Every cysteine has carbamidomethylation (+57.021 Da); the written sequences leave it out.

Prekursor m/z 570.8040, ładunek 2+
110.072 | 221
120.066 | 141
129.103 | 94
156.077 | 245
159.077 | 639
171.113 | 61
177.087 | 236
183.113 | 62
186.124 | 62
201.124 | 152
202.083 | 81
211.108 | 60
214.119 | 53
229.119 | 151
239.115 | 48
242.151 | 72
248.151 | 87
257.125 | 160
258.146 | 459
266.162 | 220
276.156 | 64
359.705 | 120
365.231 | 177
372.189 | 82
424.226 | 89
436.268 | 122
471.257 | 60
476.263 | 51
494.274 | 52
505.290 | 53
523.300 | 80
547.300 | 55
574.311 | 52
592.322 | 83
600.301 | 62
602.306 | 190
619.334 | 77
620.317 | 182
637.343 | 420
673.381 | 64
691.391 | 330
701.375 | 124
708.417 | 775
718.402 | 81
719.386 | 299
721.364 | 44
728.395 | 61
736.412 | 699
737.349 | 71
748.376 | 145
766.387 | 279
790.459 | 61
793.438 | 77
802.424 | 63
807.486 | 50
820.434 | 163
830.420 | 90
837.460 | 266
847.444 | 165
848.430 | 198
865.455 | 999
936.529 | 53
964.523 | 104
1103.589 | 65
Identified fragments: 865.455 b8, 708.417 a7, 736.412 b7, 159.077 y2-H2O, 258.146 y3-H2O, 637.343 b6, 719.386 b7-NH3, 837.460 a8, 177.087 y2, 110.072 immonium H, 266.162 b2, 848.430 b8-NH3, 620.317 b6-NH3, 365.231 b3, 847.444 b8-H2O, 201.124 VE-CO internal, 229.119 VE internal, 120.066 y1, 436.268 b4, 359.705 b7-H2O^2, 964.523 b9, 424.226 b8-H2O^2, 248.151 b2-H2O, 372.189 VASN internal, 718.402 b7-H2O, 202.083 SN internal, 523.300 b5, 619.334 b6-H2O, 276.156 y3, 600.301 y6-H2O, 186.124 NV-CO internal, 171.113 VA internal, 211.108 VE-H2O internal, 214.119 NV internal, 505.290 b5-H2O, 936.529 a9
Rank 1: HKVASNVEVGT
Estimated confidence: 99%
Could also be: none
Mods: none
Elemental formula: C48H81N15O17
Calculated mass: 1139.5935 Da
Precursor error: -0.0 ppm
Explained intensity: 73%
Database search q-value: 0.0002
From protein: Probable voltage-dependent anion-selective channel (vdac-1, Q21752)
Residues: 196-206
Protein's organism: Caenorhabditis elegans
Observed mass: 1139.593 Da
Specificity: one end was not made by the enzyme
Order not shown by the fragments: H1-K2

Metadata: The origin of the sample is Caenorhabditis elegans. Conditions of this sample: strain: syp-4::ha(ie29); gfp::cosa-1(meIs8); genotype: HA-tagged SYP-4, GFP-tagged COSA-1; material: meiotic nuclei from germline; time: young adult (48 hours after L1); medium: peptone-enriched nematode growth medium with E. coli OP50; treatment: bait: anti-HA antibody (SYP-4::HA); extract: anti-HA immunoprecipitation, in-gel digestion. Proteins were cut into peptides with chymotrypsin.